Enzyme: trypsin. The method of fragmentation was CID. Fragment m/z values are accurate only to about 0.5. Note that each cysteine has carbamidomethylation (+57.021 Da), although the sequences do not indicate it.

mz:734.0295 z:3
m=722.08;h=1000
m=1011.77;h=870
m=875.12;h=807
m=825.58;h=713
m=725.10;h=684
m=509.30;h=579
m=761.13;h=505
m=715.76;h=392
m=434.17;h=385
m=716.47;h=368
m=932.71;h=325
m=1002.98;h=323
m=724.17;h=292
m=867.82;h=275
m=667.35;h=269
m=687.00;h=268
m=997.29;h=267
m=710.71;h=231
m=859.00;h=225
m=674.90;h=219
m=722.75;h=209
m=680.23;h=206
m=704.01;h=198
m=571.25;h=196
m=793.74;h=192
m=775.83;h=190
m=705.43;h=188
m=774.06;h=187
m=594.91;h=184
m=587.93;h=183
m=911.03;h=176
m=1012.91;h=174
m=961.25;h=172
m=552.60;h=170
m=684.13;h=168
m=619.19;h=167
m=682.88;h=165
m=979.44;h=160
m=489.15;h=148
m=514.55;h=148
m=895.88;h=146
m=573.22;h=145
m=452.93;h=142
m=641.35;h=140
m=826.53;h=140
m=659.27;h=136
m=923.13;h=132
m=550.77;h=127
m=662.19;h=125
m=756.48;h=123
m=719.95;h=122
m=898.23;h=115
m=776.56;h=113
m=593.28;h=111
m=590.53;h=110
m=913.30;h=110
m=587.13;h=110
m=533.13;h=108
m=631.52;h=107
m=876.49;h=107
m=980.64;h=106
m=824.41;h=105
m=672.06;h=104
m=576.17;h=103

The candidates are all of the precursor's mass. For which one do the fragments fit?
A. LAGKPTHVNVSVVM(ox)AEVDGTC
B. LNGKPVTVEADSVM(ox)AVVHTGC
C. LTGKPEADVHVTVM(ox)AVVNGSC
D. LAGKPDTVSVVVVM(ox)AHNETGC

Answer: A, LAGKPTHVNVSVVM(ox)AEVDGTC. Matched fragment ions of the b and y series: 15 for A, 6 for B, 2 for C and 4 for D.

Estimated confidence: 99%
Peak labels: {"509.30": "b10++", "680.23": "y6", "705.43": "b7", "716.47": "b14-H2O++", "761.13": "b15++", "825.58": "b16++", "875.12": "b17++", "898.23": "y8", "932.71": "b18++", "961.25": "b19++", "997.29": "y9", "1011.77": "b20++"}